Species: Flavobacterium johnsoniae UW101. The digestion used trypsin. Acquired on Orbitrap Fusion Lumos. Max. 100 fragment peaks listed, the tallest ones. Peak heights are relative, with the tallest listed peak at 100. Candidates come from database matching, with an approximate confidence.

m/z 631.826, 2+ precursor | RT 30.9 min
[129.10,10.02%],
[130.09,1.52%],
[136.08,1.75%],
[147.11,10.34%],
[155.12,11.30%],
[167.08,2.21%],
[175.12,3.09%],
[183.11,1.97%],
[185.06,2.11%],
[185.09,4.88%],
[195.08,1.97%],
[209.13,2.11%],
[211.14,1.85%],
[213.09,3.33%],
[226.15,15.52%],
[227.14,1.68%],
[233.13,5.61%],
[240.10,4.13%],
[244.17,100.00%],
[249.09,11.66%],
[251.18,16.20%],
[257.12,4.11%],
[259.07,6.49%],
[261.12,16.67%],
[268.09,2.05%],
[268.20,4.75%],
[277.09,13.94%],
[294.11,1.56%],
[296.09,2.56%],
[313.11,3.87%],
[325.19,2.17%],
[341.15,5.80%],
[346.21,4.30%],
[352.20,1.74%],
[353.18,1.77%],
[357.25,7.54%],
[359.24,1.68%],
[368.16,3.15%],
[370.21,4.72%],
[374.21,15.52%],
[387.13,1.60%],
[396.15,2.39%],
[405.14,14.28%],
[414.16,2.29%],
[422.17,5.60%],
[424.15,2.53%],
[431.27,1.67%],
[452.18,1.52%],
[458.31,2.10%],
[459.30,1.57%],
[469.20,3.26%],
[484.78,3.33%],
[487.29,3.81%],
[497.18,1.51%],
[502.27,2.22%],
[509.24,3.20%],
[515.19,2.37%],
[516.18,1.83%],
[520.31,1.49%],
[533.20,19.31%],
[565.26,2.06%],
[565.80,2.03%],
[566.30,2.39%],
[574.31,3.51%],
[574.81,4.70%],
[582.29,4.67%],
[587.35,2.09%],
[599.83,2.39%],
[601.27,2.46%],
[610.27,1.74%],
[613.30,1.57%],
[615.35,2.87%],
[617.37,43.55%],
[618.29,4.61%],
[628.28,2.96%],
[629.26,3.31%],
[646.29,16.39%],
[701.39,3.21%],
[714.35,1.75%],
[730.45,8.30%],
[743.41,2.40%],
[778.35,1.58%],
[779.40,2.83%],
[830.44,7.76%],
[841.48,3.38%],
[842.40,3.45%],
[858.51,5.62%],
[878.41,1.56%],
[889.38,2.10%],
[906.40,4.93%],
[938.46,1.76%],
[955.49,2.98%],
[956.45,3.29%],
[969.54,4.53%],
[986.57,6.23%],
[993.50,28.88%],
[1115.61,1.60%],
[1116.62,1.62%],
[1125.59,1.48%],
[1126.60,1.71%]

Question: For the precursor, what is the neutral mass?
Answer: 1261.637 Da, obtained as 2 × (m/z − 1.00728).

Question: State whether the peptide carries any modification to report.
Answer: Yes, this peptide carries oxidation on M1.

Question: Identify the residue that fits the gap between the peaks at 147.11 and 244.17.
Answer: Measured gap 97.06 versus residue mass 97.05: a match to proline (P).

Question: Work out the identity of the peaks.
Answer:
147.11: y(1)
244.17: y(2)
357.25: y(3)
520.31: y(4)
617.37: y(5)
730.45: y(6)
858.51: y(7)
986.57: y(8)
1115.61: y(9)
277.09: b(2)
405.14: b(3)
533.20: b(4)
646.29: b(5)
906.40: b(7)
129.10: y(1)-H2O
130.09: y(1)-NH3
226.15: y(2)-H2O
227.14: y(2)-NH3
841.48: y(7)-NH3
969.54: y(8)-NH3
213.09: b(2)-CH4SO
259.07: b(2)-H2O
341.15: b(3)-CH4SO
387.13: b(3)-H2O
469.20: b(4)-CH4SO
515.19: b(4)-H2O
516.18: b(4)-NH3
582.29: b(5)-CH4SO
628.28: b(5)-H2O
629.26: b(5)-NH3
842.40: b(7)-CH4SO
889.38: b(7)-NH3
955.49: b(8)-CH4SO
249.09: a(2)
618.29: a(5)
878.41: a(7)
599.83: parent-CH4SO++
211.14: int(IP)
233.13: int(PY-CO)
257.12: int(QQ)
261.12: int(PY)
370.21: int(QQI)
374.21: int(IPY)
487.29: int(IPYI)
502.27: int(QIPY)
136.08: Y immonium
1116.62: y(9) M+1

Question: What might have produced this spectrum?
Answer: M[Oxidation]EQQIPYIPK
Match confidence: near certain
Lower-ranked matches: n/a

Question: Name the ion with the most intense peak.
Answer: m/z 244.17 = y(2); the last 2 residues (PK), charge 1+.